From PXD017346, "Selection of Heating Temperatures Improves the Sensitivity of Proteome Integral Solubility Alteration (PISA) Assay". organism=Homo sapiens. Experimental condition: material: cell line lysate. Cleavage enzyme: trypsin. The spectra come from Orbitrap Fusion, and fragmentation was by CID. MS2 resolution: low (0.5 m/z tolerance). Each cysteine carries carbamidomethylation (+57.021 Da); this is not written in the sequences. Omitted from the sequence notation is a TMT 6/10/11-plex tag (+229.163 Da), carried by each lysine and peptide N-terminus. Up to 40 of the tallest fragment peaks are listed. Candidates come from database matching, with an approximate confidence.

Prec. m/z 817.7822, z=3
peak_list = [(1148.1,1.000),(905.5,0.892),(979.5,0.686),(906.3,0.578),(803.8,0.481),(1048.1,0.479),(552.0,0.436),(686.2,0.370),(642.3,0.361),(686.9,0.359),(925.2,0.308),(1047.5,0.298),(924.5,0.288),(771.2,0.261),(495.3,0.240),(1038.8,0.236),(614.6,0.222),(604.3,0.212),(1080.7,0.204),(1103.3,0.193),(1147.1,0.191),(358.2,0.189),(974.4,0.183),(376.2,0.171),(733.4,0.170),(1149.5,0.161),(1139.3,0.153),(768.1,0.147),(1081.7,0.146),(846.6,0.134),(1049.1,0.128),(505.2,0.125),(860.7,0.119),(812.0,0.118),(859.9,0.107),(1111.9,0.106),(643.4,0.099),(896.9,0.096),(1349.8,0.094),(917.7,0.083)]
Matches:
- QHFPATPLLDYALEVEK, carrying a sodium ion in place of a proton (+21.982 Da) at an undetermined site: fairly high
Protein: ATP-citrate synthase (ACLY, P53396)
Protein's organism: Homo sapiens
Precursor neutral mass: 2450.325 Da
Identified fragments: y14^2+ 905.5 | y15^2+ 979.5 | b12^2+ 803.8 | b10^2+ 686.2 | b3 642.3 | y16^2+ 1047.5 | b14^2+ 924.5 | y11^2+ 771.2 | b2 495.3 | b16^2+ or y16-H2O^2+ 1038.8 | y3 604.3 | y7 1080.7 | b1 358.2 | b15^2+ 974.4 | y1 376.2 | y4 733.4 | b11^2+ 768.1 | y7 isotope 1081.7 | y5 846.6 | y2 505.2 | p-H2O^3+ 812.0 | b13^2+ 859.9 | b3 isotope 643.4 | y14-NH3^2+ or y14-H2O^2+ 896.9